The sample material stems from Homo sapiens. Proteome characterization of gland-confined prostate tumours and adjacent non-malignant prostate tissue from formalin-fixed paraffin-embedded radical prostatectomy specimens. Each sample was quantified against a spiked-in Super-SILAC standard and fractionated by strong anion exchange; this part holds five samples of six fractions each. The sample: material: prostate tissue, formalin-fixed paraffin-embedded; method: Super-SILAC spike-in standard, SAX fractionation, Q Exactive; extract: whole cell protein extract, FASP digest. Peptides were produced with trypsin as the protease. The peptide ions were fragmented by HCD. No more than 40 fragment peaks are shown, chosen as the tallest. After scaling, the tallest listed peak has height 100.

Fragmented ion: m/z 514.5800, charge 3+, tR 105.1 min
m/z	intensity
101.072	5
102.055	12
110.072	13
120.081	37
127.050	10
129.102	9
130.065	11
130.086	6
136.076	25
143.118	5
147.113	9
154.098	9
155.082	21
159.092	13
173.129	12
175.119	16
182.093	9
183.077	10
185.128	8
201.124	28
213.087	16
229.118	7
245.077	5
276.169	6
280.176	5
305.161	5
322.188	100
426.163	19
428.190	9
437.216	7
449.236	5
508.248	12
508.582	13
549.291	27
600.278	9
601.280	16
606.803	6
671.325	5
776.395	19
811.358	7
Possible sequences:
1. Q[Deamidated]AEDIRDIYDFR [0.60]
2. QAEDIRDIYDFR picked at isotope +1 [0.40]
Either deamidation, or the instrument picked a heavier isotope.
Protein: Calcium/calmodulin-dependent protein kinase type 1 (CAMK1, Q14012) | Organism: Homo sapiens | Precursor neutral mass: 1540.718 Da
Labelled peaks (first sequence):
y1 175.119
y2 322.188
y3 437.216
y4 600.278
y8++ 549.291
y9++ 606.803
y10++ 671.325
y2-NH3 305.161
b2-H2O 183.077
b7-H2O 811.358
a1 102.055
internal DI-CO 201.124
internal DI 229.118
internal ED 245.077
Imm-F 120.081
Imm-Y 136.076